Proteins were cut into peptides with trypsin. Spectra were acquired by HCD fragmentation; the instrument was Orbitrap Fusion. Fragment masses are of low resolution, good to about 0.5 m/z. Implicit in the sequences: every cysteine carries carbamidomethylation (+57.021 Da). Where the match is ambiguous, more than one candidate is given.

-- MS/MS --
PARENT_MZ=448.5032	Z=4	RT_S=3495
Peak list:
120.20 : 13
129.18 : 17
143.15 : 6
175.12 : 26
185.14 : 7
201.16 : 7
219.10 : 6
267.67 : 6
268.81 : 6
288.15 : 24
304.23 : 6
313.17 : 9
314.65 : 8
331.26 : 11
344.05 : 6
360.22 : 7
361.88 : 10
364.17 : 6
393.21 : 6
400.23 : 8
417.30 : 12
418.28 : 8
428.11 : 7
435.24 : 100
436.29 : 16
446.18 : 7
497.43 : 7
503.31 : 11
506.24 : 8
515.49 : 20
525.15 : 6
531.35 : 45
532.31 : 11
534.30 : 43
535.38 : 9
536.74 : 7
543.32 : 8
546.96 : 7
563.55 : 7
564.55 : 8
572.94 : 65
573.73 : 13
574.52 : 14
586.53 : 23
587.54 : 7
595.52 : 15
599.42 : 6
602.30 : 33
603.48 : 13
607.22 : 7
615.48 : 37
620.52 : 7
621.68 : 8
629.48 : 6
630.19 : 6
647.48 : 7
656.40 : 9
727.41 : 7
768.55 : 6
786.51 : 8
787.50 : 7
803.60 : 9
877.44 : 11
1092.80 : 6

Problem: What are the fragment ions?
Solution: 175.12: y1; 288.15: y2; 435.24: y3; 534.30: y4; 267.67: y4(2+); 647.48: y5; 877.44: y7; 546.96: y9(2+); 595.52: y10(2+); 304.23: b2; 417.30: b3; 531.35: b4; 602.30: b5; 786.51: b7; 515.49: b9(2+); 572.94: b10(2+); 586.53: y10-H2O(2+); 400.23: b3-NH3; 506.24: b9-H2O(2+); 129.18: a1; 503.31: y8(2+) or a4; 120.20: immonium F; 436.29: y3 iso1; 532.31: b4 iso1; 535.38: y4 iso1; 603.48: b5 iso1

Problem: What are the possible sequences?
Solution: RFLNAPSKDDIVFLR, probability 99%

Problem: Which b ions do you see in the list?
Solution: b2, b3, b4, b5, b7, b9 and b10.

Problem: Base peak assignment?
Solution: For m/z 435.24, the assignment is y3: the last 3 residues (FLR), charge 1+.

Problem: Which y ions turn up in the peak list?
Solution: y1, y2, y3, y4, y5, y7, y9 and y10.